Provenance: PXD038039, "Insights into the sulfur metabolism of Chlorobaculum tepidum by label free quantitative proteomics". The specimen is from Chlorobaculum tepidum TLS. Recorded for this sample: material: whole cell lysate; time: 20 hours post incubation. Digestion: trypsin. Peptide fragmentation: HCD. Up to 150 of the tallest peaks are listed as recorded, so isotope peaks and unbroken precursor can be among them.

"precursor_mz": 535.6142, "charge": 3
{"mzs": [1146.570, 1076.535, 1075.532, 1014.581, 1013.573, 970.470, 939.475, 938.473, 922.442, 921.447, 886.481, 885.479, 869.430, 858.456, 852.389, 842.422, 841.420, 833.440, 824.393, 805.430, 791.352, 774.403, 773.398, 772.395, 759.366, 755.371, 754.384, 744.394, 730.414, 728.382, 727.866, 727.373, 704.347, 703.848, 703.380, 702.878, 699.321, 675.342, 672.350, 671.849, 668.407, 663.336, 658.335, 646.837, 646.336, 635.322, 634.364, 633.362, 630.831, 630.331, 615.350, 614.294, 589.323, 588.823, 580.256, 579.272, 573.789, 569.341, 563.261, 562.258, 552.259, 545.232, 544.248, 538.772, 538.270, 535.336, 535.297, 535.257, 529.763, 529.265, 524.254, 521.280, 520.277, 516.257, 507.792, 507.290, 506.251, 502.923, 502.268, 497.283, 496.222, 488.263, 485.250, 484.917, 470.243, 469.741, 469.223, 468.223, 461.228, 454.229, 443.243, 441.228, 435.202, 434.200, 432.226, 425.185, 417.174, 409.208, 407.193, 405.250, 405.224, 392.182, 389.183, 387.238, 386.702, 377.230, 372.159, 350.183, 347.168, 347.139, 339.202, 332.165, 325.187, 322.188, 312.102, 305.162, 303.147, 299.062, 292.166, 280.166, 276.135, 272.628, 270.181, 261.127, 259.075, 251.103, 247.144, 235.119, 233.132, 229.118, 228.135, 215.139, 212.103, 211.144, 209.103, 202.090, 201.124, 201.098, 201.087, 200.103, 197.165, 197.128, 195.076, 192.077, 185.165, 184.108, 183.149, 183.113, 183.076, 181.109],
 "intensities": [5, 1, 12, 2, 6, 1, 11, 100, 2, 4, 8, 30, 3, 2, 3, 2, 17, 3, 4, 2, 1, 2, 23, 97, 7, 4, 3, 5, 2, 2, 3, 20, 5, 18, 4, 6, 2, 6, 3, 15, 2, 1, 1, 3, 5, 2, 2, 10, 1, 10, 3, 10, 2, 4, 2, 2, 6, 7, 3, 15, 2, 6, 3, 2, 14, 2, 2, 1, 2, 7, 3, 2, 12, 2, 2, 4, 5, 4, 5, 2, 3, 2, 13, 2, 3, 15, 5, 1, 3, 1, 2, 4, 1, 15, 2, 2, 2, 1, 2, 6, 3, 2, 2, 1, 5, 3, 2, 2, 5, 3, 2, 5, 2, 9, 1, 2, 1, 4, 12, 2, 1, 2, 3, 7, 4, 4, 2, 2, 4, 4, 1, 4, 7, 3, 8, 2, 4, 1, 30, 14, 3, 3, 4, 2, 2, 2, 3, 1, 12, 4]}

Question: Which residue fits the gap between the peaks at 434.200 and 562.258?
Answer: Taking the difference yields 128.058, in agreement with glutamine (Q), residue mass 128.059.

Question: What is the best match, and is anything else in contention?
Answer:
1) AELDYKLPLQSGDR - confident

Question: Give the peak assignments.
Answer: 183.076 -> b2-H2O+, 201.087 -> b2+, 202.090 -> b2+ 13C, 272.628 -> y5-H2O++, 339.202 -> int. PLQ, 347.168 -> y3+, 386.702 -> y7++, 392.182 -> int. LDY, 405.250 -> int. YKL, 407.193 -> int. DYK, 417.174 -> y4-NH3+, 434.200 -> y4+, 435.202 -> y4+ 13C, 443.243 -> y8++, 507.290 -> y9++, 507.792 -> y9++ 13C, 520.277 -> int. LDYK, 521.280 -> int. LDYK 13C, 544.248 -> y5-H2O+, 545.232 -> y5-NH3+, 562.258 -> y5+, 563.261 -> y5+ 13C, 588.823 -> y10++, 589.323 -> y10++ 13C, 646.336 -> y11++, 646.837 -> y11++ 13C, 675.342 -> y6+, 702.878 -> y12++, 703.380 -> y12++ 13C, 754.384 -> y7-H2O+, 755.371 -> y7-NH3+, 772.395 -> y7+, 773.398 -> y7+ 13C, 774.403 -> y7+ 13C2, 833.440 -> b7+, 885.479 -> y8+, 886.481 -> y8+ 13C, 1013.573 -> y9+, 1014.581 -> y9+ 13C
Probably mixed in: AQM[+15.9949]LAHPNLEYFR/3 at m/z 535.93, with 200.103 -> b2+, 322.188 -> y2+, 347.139 -> b3+, 485.250 -> y3+, 614.294 -> y4+, 727.373 -> y5+, 841.420 -> y6+, 938.473 -> y7+, 1075.532 -> y8+, 1146.570 -> y9+